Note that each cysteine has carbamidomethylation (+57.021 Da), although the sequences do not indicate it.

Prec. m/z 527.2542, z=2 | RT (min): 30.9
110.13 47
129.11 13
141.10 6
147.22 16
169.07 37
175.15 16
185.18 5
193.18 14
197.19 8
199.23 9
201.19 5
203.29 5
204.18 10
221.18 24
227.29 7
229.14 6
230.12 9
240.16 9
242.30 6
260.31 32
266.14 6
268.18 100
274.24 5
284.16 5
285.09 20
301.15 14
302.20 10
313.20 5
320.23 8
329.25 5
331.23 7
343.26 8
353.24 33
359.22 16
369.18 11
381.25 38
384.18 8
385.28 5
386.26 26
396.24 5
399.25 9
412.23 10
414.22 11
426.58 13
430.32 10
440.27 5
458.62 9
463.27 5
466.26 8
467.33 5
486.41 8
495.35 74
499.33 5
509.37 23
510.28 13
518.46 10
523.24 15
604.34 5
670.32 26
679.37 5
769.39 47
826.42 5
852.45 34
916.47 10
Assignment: HM[Oxidation]VFHPNR (confident, 98%)
Formula: C46H68N16O11S
Theoretical neutral mass: 1052.4974 Da
Precursor error: -3.4 ppm
Share of listed intensity explained: 20%
Bonds covered: 6 of 7
Precursor neutral mass: 1052.494 Da
Order taken from the database: P6-N7
Interpreted peaks: 175.15 (y1); 386.26 (y3); 523.24 (y4); 670.32 (y5); 769.39 (y6); 916.47 (y7); 458.62 (y7^2); 285.09 (b2); 384.18 (b3); 369.18 (y3-17); 518.46 (precursor-18^2)

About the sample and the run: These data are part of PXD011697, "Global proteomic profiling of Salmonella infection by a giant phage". Sample origin: Salmonella phage SPN3US. Digested with trypsin. Instrument used: Orbitrap Fusion Lumos. Fragment tolerance: 0.5 m/z.